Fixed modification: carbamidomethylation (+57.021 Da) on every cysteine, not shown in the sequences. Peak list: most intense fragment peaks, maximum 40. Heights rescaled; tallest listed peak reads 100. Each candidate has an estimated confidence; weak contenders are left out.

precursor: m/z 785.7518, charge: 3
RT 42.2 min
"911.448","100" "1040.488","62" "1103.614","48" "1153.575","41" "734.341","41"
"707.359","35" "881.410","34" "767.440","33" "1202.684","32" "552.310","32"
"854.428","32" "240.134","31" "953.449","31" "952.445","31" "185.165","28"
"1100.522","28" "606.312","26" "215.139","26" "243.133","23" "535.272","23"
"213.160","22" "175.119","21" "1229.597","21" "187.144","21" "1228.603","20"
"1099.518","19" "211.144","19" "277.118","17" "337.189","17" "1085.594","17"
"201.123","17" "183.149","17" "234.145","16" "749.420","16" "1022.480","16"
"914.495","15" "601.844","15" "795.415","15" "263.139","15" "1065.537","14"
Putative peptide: EGKPLIEPPAAVLEGFTASDVSK (0.90)
Theoretical neutral mass: 2354.2369 Da
Mass error: -1.4 ppm
Matched intensity: 64%
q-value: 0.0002
Neutral mass: 2354.234 Da
Order taken from the database: E1-A11, S19-V21, S22-K23
Explained peaks:
911.45,y9
1040.49,y10
1103.61,b11
1153.58,y11
707.36,y7
1202.68,b12
552.31,b11++
854.43,y8
240.13,int PAA
185.17,int VL-CO
606.31,y6
215.14,int IE-CO
243.13,int IE
535.27,y5
213.16,int VL
211.14,int PL
337.19,int PPAA
1085.59,b11-H2O
183.15,int PL-CO
234.15,y2
749.42,b7-H2O
1022.48,y10-H2O
601.84,b12++

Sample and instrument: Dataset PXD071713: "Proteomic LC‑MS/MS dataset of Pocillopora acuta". Derived from Pocillopora acuta. Digestion: trypsin. Spectra were acquired by HCD fragmentation; the instrument was Q Exactive HF.